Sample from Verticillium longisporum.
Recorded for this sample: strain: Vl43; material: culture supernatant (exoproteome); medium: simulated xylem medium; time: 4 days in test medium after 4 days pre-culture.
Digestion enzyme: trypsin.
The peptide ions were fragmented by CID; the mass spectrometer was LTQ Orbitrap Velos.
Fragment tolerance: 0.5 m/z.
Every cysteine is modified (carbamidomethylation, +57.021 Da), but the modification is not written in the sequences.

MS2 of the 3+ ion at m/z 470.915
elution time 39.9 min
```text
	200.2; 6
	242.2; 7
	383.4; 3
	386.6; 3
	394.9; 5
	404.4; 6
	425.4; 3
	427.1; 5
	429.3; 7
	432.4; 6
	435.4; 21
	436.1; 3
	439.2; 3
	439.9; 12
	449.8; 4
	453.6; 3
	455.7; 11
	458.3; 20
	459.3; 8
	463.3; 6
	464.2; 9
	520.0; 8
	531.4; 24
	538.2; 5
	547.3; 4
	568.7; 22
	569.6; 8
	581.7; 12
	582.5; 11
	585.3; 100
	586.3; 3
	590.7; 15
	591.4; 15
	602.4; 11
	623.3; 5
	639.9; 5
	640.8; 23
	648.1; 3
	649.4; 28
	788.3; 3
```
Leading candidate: IQMLHWAVQER, near certain
Cleavages seen: 7 of 10
Observed mass: 1409.723 Da
Order not shown by the fragments: V8-R11
Marked peaks: 242.2 = b2, 394.9 = y6++, 458.3 = a4, 463.3 = y7++, 520.0 = y8++, 531.4 = y4, 585.3 = y9++, 602.4 = y5, 623.3 = b5, 649.4 = y10++